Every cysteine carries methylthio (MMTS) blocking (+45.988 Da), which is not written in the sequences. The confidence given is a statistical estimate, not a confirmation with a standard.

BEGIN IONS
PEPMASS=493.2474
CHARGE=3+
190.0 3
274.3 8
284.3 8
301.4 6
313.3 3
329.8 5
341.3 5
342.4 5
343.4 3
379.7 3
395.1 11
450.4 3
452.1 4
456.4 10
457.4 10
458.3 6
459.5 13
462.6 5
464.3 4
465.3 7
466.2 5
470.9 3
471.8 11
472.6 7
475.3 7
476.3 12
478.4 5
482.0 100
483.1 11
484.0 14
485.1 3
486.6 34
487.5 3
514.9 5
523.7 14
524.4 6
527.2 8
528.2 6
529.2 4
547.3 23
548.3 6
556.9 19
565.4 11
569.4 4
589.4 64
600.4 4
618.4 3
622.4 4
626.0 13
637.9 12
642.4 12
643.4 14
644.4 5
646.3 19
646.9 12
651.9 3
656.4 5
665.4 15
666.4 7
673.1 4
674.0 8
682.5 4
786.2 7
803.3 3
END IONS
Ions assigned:
| m/z | ion |
|---|---|
| 547.3 | y_4 |
| 274.3 | y_4 2+ |
| 395.1 | y_6 2+ +LQ |
| 459.5 | y_7 2+ +E |
| 523.7 | y_8 2+ +E |
| 589.4 | y_9 2+ +M |
| 646.3 | y_10 2+ +N |
| 803.3 | b_6 |
| 548.3 | y_4 iso1 |
Leading candidate: WNMEELQPFRK (99%)
Modified residues: none
Monoisotopic mass: 1476.7184 Da
Matched intensity: 24%
Bonds covered: 7 of 10
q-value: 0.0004
Protein: RNA helicase (BEMITA_LOCUS2128, A0A9P0C797)
Position in protein: 96-106
Residues the ladder does not order: P8-K11

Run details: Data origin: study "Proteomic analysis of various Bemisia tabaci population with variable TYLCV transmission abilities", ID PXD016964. Taxon: Bemisia tabaci. Sample conditions: material: whole adult insects; medium: cotton seedlings. Protein cleavage by trypsin. The experiment used LTQ Orbitrap Velos as its mass spectrometer. Fragments were measured at unit resolution, so match them within 0.5 m/z.